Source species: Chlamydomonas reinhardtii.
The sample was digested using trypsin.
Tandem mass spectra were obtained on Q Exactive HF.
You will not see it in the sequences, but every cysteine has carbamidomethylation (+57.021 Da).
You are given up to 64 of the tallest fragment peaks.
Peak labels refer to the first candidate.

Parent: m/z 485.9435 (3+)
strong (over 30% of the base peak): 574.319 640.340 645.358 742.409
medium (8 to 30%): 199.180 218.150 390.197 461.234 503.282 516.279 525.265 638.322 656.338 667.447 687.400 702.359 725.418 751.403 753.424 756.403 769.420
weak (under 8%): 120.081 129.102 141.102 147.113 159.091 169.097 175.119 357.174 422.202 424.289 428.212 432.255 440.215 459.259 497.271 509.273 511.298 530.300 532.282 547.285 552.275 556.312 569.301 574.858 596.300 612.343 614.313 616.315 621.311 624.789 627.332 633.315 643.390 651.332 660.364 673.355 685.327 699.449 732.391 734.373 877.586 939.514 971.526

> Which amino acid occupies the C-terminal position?
K, lysine.

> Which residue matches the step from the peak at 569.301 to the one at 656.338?
The observed gap, 87.037, agrees with the residue mass of serine (S), 87.032.

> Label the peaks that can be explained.
y1-H2O 129.102
y1 147.113
y2 218.150
internal ALGD 357.174
y4 390.197
y5 503.282
b6-NH3 552.275
y6-H2O 556.312
b6 569.301
y6 574.319
b7-H2O 638.322
b7 656.338
y7 687.400
b8-H2O 751.403
b8 769.420

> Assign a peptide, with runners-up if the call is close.
- NKPTAGSIIALGDAK (0.99)

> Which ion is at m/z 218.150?
The signal at m/z 218.150 corresponds to y2, namely the last 2 residues (AK), charge 1+.

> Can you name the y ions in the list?
y1, y2, y4, y5, y6 and y7.

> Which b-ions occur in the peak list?
b6, b7 and b8.